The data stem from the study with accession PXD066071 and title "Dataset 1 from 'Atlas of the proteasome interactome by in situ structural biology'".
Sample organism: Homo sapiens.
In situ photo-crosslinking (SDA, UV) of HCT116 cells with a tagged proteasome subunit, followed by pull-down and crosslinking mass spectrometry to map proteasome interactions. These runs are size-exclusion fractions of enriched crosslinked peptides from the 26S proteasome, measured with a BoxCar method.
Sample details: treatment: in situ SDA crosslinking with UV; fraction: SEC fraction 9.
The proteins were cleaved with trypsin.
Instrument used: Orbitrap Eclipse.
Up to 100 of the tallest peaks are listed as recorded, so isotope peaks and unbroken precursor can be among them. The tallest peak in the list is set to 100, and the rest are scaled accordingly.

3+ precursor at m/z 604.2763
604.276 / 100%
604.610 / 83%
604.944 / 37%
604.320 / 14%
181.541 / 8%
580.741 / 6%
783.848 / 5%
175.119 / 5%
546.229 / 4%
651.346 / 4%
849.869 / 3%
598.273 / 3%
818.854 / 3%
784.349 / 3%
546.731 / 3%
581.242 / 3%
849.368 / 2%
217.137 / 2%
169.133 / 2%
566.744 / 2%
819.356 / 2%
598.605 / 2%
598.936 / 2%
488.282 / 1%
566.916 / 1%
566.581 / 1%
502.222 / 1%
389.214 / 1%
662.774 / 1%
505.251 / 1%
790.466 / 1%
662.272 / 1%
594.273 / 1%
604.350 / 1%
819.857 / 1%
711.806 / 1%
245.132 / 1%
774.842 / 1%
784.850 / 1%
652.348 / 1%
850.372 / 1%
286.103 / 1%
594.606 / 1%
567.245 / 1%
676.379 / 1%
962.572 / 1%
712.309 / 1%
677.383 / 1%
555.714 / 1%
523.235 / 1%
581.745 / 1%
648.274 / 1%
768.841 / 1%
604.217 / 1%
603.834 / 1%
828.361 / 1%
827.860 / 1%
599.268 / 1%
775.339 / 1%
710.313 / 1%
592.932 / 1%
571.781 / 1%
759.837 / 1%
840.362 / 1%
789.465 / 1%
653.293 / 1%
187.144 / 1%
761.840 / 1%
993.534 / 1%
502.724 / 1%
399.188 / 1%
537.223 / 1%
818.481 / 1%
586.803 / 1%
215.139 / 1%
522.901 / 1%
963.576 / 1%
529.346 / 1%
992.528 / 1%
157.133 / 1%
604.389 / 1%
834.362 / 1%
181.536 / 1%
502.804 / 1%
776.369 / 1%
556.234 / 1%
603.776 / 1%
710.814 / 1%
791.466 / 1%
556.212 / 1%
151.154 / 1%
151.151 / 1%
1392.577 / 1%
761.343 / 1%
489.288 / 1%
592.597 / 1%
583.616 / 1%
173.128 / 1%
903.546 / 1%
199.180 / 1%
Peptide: LMFNSPGFVEYVVDR with a calcium ion in place of two protons (+37.947 Da) (unlocalised) 0.90
From protein: 26S proteasome non-ATPase regulatory subunit 5 (PSMD5, Q16401); Taxon: Homo sapiens; Neutral mass: 1809.807 Da
Marked peaks: 175.119 is y1, 217.137 is a2, 245.132 is b2, 389.214 is y3, 488.282 is y4, 489.288 is y4+i, 522.901 is y13(3+), 523.235 is y13(3+)+i, 566.581 is y14(3+), 566.916 is y14(3+)+i, 567.245 is y14(3+)+2i, 598.273 is p-H2O(3+), 598.605 is p-H2O(3+)+i, 598.936 is p-H2O(3+)+2i, 599.268 is p-H2O(3+)+3i, 604.276 is p(3+), 651.346 is y5, 652.348 is y5+i, 653.293 is y11(2+), 710.313 is y12(2+), 710.814 is y12(2+)+i, 774.842 is y13-H2O(2+), 775.339 is y13-H2O(2+)+i, 783.848 is y13(2+), 784.349 is y13(2+)+i, 784.850 is y13(2+)+2i, 840.362 is y14-H2O(2+), 849.368 is y14(2+), 849.869 is y14(2+)+i, 850.372 is y14(2+)+2i